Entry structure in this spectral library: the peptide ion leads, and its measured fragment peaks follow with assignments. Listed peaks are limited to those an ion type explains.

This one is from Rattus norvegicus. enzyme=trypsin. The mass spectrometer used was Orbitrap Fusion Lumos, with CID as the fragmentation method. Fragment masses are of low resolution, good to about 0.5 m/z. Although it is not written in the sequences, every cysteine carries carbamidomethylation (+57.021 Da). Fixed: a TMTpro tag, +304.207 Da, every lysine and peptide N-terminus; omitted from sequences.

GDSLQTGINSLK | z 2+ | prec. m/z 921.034
451.35	100	y1
452.34	32	y1 13C
477.31	59	b2
478.25	24	b2 13C
564.33	46	b3 or y2
651.39	44	y3
652.48	20	y3 13C
677.40	56	b4
678.41	21	b4 13C
765.46	85	y4
787.44	24	b5-H2O
805.43	69	b5
878.59	28	y5
888.44	42	b6-H2O
935.54	35	y6 or a7
963.58	36	b7
1036.59	48	y7
1076.58	46	b8
1277.77	20	y9
1364.80	31	y10
1373.75	37	b11-NH3
Assignment confidence: confident, 99%